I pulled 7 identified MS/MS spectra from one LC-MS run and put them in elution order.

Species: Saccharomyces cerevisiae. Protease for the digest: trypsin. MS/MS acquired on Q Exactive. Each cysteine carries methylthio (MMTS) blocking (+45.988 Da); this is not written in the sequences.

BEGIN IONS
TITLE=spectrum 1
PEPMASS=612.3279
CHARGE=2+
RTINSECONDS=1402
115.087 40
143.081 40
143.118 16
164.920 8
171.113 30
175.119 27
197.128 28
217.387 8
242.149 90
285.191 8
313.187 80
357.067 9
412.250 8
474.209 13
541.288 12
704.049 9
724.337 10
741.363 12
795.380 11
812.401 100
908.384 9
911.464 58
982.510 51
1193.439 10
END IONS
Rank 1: AAVAVAQSNHQK (0.90)
Monoisotopic mass: 1222.6418 Da; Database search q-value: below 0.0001; Precursor neutral mass: 1222.641 Da
Peaks accounted for:
a2	115.087
b2	143.081
int AV-CO	143.118
int AV	171.113
b3	242.149
a4	285.191
b4	313.187
y10 2+	541.288
y6-NH3	724.337
y6	741.363
y7-NH3	795.380
y7	812.401
y8	911.464
y9	982.510

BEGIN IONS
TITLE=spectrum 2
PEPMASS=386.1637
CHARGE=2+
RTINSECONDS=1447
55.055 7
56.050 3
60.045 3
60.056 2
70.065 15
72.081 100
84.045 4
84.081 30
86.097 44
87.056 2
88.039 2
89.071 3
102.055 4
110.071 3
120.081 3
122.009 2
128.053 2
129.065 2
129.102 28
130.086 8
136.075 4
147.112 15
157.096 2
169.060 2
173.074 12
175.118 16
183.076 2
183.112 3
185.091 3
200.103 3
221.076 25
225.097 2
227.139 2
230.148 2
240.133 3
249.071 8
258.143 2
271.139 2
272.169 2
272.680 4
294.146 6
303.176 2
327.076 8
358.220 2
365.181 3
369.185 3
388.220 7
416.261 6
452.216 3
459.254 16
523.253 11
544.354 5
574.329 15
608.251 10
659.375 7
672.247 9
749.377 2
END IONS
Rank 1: VCASAM(ox)K (0.99)
Monoisotopic mass: 770.3125 Da; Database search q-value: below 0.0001; Precursor neutral mass: 770.313 Da
Peaks accounted for:
Imm-S	60.045
Imm-V	72.081
Imm-K-NH3	84.081
y1-H2O	129.102
y1-NH3	130.086
y1	147.112
a2	221.076
y2-CH4SO	230.148
b2	249.071
y2	294.146
y3	365.181
y4-CH4SO	388.220
y4	452.216
y5-CH4SO	459.254
y5	523.253
y6-CH4SO	608.251
y6	672.247

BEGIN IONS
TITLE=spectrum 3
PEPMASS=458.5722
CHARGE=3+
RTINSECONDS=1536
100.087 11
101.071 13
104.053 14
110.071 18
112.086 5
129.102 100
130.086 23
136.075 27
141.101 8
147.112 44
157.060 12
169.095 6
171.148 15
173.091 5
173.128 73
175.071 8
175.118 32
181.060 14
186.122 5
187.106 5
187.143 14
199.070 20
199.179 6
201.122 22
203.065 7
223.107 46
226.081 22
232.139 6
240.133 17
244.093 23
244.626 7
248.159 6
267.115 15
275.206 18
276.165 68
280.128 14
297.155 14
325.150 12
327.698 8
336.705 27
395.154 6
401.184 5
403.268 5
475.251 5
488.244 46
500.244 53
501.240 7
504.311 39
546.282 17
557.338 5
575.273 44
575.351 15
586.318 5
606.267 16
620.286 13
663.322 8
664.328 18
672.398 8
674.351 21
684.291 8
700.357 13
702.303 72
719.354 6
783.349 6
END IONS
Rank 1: SDLRDDPATQKK (0.99)
Monoisotopic mass: 1372.6947 Da; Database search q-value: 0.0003; Precursor neutral mass: 1372.695 Da
Peaks accounted for:
Imm-Q	101.071
Imm-R-NH3	112.086
y1-H2O	129.102
y1-NH3	130.086
y1	147.112
a2	175.071
b2	203.065
y2	275.206
y6-H2O 2+	327.698
y6 2+	336.705
y3	403.268
int DLRD	500.244
y4	504.311
y5-H2O	557.338
y5	575.351
y10 2+	586.318
y6	672.398
b6-H2O	684.291
b6	702.303

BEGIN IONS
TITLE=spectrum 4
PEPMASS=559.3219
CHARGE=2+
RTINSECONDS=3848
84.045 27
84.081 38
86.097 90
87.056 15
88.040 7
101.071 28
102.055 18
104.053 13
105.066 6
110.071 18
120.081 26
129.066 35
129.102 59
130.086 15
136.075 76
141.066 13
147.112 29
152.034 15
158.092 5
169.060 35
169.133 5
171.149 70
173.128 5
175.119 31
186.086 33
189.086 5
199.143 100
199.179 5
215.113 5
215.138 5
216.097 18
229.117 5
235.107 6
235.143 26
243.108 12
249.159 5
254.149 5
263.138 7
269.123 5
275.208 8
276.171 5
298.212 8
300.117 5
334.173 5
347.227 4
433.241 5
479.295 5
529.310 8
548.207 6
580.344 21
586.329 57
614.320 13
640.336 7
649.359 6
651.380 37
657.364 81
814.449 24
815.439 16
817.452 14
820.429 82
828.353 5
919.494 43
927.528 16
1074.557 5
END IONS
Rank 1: VVVYAGGPTVR (0.99)
Monoisotopic mass: 1116.6291 Da; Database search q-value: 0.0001; Precursor neutral mass: 1116.629 Da
Peaks accounted for:
int AG-CO	101.071
int AG	129.066
Imm-Y	136.075
y1-NH3	158.092
a2	171.149
y1	175.119
int AGG	186.086
b2	199.143
int YA	235.107
int VY-CO	235.143
int VY	263.138
b3	298.212
int VYA	334.173
int VVYA	433.241
y5	529.310
y6	586.329
y7-NH3	640.336
y7	657.364
y8	820.429
y9	919.494

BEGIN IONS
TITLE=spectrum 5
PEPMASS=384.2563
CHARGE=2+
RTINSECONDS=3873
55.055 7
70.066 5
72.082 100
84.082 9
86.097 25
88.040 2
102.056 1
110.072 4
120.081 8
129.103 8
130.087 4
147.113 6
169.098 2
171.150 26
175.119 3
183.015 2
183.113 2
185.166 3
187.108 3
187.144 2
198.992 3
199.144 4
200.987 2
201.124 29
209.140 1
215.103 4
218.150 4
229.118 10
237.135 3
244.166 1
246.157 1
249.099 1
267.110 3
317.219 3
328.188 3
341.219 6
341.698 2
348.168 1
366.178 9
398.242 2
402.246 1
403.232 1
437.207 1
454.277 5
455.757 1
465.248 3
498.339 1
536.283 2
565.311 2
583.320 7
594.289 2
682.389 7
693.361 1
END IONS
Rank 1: ITIVPPK (0.90)
Monoisotopic mass: 766.4953 Da; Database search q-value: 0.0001; Precursor neutral mass: 766.498 Da
Peaks accounted for:
Imm-P	70.066
Imm-V	72.082
Imm-K-NH3	84.082
Imm-L/I	86.097
y1-H2O	129.103
y1-NH3	130.087
y1	147.113
a2	187.144
y2	244.166
y3	341.219

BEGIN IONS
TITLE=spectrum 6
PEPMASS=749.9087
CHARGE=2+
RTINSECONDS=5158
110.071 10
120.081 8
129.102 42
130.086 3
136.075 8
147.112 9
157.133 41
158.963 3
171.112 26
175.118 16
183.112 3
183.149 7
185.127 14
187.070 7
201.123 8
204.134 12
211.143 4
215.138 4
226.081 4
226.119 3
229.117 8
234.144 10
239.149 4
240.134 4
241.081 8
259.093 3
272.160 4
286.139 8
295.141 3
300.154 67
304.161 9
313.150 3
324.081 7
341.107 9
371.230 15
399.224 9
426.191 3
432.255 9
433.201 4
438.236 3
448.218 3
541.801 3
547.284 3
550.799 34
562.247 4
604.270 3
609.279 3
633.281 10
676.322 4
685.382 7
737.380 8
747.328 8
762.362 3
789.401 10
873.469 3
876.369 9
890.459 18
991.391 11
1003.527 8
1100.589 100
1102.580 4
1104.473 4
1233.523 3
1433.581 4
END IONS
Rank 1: LGEVPLTLEDKER (0.99)
Monoisotopic mass: 1497.8039 Da; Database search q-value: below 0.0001; Precursor neutral mass: 1497.803 Da
Peaks accounted for:
b2	171.112
y1	175.118
int PL-CO	183.149
int GE	187.070
int EV-CO	201.123
int PL	211.143
int LT	215.138
int EV	229.117
a3	272.160
int GEV	286.139
b3	300.154
y2	304.161
a4	371.230
b4	399.224
y3	432.255
y4	547.284
y9 2+	550.799
y5	676.322
y6	789.401
y7	890.459
y8	1003.527
y9	1100.589
Probably co-isolated: AIEEELKAEELDENAEEER, 3+, precursor 749.34. Ions: b2 185.127, y3 433.201, y4 562.247, y5 633.281, y6 747.328, y7 876.369, y8 991.391, y9 1104.473, y10 1233.523

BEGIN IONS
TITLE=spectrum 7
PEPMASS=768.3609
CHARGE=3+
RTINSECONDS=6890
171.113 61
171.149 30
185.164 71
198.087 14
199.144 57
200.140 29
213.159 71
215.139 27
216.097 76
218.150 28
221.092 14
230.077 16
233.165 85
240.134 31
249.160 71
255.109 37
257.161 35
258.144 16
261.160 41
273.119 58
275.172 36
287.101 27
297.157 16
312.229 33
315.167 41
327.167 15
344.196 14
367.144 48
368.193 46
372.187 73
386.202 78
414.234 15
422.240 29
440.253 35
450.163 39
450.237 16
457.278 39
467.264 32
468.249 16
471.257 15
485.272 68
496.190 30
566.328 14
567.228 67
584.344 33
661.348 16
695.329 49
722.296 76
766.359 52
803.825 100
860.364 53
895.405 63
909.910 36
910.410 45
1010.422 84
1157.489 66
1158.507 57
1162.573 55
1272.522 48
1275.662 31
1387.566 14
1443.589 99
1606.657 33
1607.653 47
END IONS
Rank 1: LGSQVVLYGNDFDEAKAECAK (0.99)
Monoisotopic mass: 2302.0610 Da; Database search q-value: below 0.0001; Precursor neutral mass: 2302.061 Da
Peaks accounted for:
b2	171.113
int VV-CO	171.149
int VL-CO	185.164
int SQ-H2O	198.087
int VV	199.144
y2-H2O	200.140
int VL	213.159
int SQ	216.097
y2	218.150
int YG	221.092
int ND	230.077
b3-H2O	240.134
int GSQ-H2O	255.109
b3	258.144
int GSQ	273.119
int GND	287.101
int SQV-H2O	297.157
int VVL	312.229
int SQV	315.167
y3	367.144
b4-H2O	368.193
int GSQV	372.187
b4	386.202
int SQVV	414.234
int YGND	450.163
a5	457.278
b5-H2O	467.264
b5-NH3	468.249
b5	485.272
y4	496.190
b6-H2O	566.328
y5	567.228
b6	584.344
y6	695.329
y13 2+	722.296
y7	766.359
y14 2+	803.825
y15 2+	860.364
y8	895.405
y16 2+	909.910
y16 2+ isotope	910.410
y9	1010.422
y10	1157.489
y11	1272.522
y13	1443.589
y14	1606.657
y14 isotope	1607.653